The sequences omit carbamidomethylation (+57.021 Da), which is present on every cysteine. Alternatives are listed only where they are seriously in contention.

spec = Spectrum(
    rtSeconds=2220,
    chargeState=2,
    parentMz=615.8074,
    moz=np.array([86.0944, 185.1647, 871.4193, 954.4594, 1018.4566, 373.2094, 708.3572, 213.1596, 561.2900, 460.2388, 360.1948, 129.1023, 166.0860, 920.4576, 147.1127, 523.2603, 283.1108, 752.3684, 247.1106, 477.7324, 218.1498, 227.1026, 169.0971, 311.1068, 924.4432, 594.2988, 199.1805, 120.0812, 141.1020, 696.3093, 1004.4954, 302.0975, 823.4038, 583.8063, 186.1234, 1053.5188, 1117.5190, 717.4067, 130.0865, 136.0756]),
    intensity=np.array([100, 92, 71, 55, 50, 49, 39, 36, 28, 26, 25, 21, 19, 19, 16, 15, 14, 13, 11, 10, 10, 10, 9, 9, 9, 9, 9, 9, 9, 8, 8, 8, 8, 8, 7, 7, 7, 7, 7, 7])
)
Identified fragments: y1 at 147.1127; y3 at 373.2094; y4 at 460.2388; y5 at 561.2900; y6 at 708.3572; y7 at 871.4193; y8 at 1018.4566; y9 at 1117.5190; b2 at 213.1596; b3 at 360.1948; b4 at 523.2603; y1-H2O at 129.1023; y1-NH3 at 130.0865; y8-CH4SO at 954.4594; y9-CH4SO at 1053.5188; a2 at 185.1647; precursor-CH4SO++ at 583.8063; internal PE at 227.1026; internal VM(+15.99) at 247.1106; internal M(+15.99)Y-CO at 283.1108; internal M(+15.99)Y at 311.1068; imm L/I at 86.0944; imm F at 120.0812; imm Y at 136.0756
Possible sequences:
1. IVM(+15.99)YFTSPEK: 99%
Modifications: oxidation on M3; Formula: C57H87N11O17S; Error: +0.0 ppm; Share of listed intensity explained: 81%; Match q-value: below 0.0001; Source protein: Ras-GAP domain-containing protein (SMACR_02368, A0A8S8ZSU8); Residues: 1771-1780

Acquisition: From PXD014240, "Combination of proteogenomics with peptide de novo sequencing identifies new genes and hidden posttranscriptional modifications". The sample under study is from Sordaria macrospora. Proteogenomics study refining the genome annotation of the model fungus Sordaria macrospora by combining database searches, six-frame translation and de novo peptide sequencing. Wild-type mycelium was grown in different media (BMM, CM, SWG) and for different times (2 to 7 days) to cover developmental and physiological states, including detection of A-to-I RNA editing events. Sample conditions: strain: R19027 (wild type); genotype: wild type; genome: PRJNA391581; material: mycelium; time: 7 days; medium: BMM liquid medium; method: trypsin digestion, pH 8. Digested with trypsin.